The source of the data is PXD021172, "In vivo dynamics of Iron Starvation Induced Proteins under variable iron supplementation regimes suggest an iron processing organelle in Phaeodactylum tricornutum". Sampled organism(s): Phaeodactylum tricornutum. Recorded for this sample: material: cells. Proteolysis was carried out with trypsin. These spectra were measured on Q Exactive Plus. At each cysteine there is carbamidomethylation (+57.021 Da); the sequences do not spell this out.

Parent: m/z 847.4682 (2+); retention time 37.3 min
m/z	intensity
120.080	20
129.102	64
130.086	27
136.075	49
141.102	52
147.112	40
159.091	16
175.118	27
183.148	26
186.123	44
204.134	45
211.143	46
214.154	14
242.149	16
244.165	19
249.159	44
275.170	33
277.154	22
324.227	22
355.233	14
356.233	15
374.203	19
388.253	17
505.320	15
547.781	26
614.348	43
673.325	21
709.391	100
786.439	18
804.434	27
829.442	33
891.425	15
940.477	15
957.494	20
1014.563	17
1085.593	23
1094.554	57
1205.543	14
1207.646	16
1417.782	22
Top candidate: LYPLIHQSQPELAGK, probability 99%
Modifications: none
Formula: C78H124N20O22
Theoretical neutral mass: 1692.9199 Da
Share of listed intensity explained: 72%
Source protein: Polyadenylate-binding protein (PHATRDRAFT_23959, B7GDQ3)
Protein positions: 549-563
Species: Phaeodactylum tricornutum
Observed mass: 1692.922 Da
Matched peaks:
147.112: y1
204.134: y2
275.170: y3
388.253: y4
614.348: y6
829.442: y8
957.494: y9
1094.554: y10
547.781: y10^2
1207.646: y11
1417.782: y13
709.391: y13^2
277.154: b2
374.203: b3
129.102: y1-18
130.086: y1-17
186.123: y2-18
940.477: y9-17
249.159: a2
183.148: internal PL-28
211.143: internal PL
242.149: internal LAG
324.227: internal PLI
136.075: imm Y